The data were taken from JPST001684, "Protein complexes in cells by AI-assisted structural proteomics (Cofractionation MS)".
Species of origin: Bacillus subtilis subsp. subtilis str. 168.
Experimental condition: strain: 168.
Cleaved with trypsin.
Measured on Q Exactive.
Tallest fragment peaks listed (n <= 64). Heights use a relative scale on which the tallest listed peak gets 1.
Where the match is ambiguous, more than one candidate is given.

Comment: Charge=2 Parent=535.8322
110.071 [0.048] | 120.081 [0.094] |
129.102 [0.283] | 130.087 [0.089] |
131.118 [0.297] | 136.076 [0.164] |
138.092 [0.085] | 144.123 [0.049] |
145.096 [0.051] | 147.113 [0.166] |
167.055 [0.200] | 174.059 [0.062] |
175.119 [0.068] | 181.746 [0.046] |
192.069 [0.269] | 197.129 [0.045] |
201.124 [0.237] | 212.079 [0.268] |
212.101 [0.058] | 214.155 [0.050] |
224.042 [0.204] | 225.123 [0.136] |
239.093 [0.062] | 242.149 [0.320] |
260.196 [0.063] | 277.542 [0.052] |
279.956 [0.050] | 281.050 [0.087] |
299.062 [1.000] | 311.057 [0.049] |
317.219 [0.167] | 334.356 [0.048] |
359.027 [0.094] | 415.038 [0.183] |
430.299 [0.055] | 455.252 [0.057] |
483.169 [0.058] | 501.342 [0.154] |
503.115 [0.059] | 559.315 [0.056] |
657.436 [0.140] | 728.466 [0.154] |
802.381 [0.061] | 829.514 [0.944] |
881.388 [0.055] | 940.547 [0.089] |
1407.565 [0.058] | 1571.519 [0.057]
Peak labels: 147.113 y1 +K; 260.196 y2 +L; 317.219 y3 +G; 430.299 y4 +L; 501.342 y5 +A; 657.436 y7 +GV; 728.466 y8 +A; 829.514 y9 +T; 242.149 b2 +IQ; 129.102 y1-H2O; 130.087 y1-NH3; 940.547 y10-NH3; 225.123 b2-NH3; 214.155 a2
Top hit: IQTAGVALGLK
Conf.: 50%
Next best: IQTAGVALGIK (confidence 50%)
Observed mass: 1069.650 Da